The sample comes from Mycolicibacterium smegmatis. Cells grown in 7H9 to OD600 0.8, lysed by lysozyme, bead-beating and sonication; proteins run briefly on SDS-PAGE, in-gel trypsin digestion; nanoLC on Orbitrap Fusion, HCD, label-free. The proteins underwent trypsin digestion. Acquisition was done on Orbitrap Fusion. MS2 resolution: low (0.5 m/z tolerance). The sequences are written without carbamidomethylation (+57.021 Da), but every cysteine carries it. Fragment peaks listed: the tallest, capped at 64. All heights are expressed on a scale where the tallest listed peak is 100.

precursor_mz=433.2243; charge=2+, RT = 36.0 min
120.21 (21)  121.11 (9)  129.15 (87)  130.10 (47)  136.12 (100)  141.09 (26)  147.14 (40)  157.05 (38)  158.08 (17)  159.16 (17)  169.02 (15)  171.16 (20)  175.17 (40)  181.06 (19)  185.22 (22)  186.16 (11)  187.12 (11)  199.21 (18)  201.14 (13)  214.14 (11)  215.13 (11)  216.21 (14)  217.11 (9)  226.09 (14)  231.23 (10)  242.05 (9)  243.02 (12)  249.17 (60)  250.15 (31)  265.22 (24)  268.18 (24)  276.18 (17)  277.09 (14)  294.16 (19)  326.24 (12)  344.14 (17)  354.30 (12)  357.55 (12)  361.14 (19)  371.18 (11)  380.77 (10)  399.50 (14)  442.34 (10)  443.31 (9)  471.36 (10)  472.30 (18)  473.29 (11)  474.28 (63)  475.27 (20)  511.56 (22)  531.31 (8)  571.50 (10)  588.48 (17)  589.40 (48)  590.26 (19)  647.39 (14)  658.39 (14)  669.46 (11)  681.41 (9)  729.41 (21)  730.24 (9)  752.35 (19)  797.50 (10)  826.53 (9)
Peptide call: LYDLGER 95%
Formula: C38H60N10O13 | Theoretical neutral mass: 864.4341 Da | Explained intensity: 33% | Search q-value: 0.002 | Order not shown by the fragments: G5-E6
Fragment matches: 136.12 [imm. Y], 157.05 [y1-H2O], 175.17 [y1], 249.17 [a2], 344.14 [y3-NH3], 361.14 [y3], 474.28 [y4], 475.27 [y4+i], 589.40 [y5], 590.26 [y5+i], 752.35 [y6]